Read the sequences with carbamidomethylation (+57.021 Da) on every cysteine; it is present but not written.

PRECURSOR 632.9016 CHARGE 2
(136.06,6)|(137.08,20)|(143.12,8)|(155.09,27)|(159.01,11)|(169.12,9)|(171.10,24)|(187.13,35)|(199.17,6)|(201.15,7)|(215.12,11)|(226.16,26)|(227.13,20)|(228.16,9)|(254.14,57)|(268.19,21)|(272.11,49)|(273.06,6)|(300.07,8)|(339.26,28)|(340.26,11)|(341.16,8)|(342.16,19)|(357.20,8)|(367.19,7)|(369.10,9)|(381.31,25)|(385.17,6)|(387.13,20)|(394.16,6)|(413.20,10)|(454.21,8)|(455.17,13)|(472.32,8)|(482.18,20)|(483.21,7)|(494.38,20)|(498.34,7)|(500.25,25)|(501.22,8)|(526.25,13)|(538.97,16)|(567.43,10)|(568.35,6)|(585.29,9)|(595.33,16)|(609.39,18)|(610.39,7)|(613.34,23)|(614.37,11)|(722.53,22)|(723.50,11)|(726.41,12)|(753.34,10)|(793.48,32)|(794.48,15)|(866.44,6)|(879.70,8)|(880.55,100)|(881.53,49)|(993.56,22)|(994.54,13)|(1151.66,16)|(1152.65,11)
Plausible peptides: {"LGTLSALDILIK[Label:13C(6)15N(2)]": "confident"}
Modifications: a heavy SILAC label on K12; Chemical formula: C52[13C]6H105N11[15N]2O17; Mass error: -0.5 ppm; Share of listed intensity explained: 57%; Cleavages seen: 11 of 11; Source protein: Cullin-associated NEDD8-dissociated protein 1 (CAND1, Q86VP6); Location: 668-679; Protein's organism: Homo sapiens; Precursor neutral mass: 1263.789 Da; Stretches of unproven order: none
Matched peaks:
880.55  y8
254.14  b3-H2O
272.11  b3
881.53  y8 isotope
793.48  y7
155.09  y1
381.31  y3
171.10  b2
993.56  y9
722.53  y6
268.19  y2
137.08  y1-H2O
494.38  y4
609.39  y5
1151.66  y11
794.48  y7 isotope
994.54  y9 isotope
1152.65  y11 isotope
723.50  y6 isotope
753.34  b8-H2O
454.21  b5-H2O
472.32  b5
357.20  a4
143.12  a2
367.19  b4-H2O
610.39  y5 isotope
385.17  b4
866.44  b9-H2O

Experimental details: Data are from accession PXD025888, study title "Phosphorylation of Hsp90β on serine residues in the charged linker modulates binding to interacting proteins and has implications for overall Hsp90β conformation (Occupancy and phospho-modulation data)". Derived from Homo sapiens. The spectra were recorded on Orbitrap Fusion. Fragments were measured at unit resolution, so match them within 0.5 m/z.